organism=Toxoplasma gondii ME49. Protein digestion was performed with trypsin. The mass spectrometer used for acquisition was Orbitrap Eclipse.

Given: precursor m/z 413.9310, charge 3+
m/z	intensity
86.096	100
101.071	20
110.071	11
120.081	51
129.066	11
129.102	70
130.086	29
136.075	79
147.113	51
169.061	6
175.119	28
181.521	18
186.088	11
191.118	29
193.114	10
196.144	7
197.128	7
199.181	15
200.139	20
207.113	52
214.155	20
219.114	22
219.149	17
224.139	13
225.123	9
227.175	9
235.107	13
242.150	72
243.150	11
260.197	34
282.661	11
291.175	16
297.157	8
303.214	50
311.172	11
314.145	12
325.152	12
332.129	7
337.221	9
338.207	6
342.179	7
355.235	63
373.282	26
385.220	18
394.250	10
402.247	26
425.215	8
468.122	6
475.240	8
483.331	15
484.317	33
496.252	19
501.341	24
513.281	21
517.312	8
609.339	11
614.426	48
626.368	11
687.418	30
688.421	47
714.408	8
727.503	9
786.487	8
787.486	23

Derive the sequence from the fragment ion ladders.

The neutral mass calculated from the precursor m/z 413.9310 and charge 3+ is 1238.771 Da.

y ions read from the C-terminal end; the starting point is water plus a proton (19.018):
y1 147.113: +128.095 = K
y2 260.197: +113.084 = L/I
y3 373.282: +113.085 = L/I
y4 501.341: +128.059 = Q
y5 614.426: +113.085 = L/I
y6 727.503: +113.077 = L/I
From the end of the y ladder to the whole peptide (MH+): 512.28 = an unassigned stretch

b ladder (N-terminus first), start = proton (1.007):
b2 200.139: +199.132 = a gap that may be A + K (this step gives no order)
b4 385.220: +185.081 = a gap that may be A + N, or G + Q (this step gives no order)
b5 513.281: +128.061 = Q
b6 626.368: +113.087 = L/I

Together the steps give {199.132}{185.081}QLLQLLK, with each open stretch written as its mass. Any L could be I.

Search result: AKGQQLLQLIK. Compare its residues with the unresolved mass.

AK accounts for the 199.132 gap (calc. 199.132).
GQ accounts for the 185.081 gap (calc. 185.080).
Calculated mass 1238.771 Da; observed 1238.771 Da.

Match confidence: 99%
Explained peaks:
147.113: y1
260.197: y2
373.282: y3
501.341: y4
614.426: y5
727.503: y6
200.139: b2
385.220: b4
193.114: b4^2+
513.281: b5
626.368: b6
129.102: y1-H2O
130.086: y1-NH3
483.331: y4-H2O
484.317: y4-NH3
120.081: b3-H2O^2+
496.252: b5-NH3
609.339: b6-NH3
314.145: int(GQQ)
355.235: int(QLL)
86.096: immonium L/I
101.071: immonium Q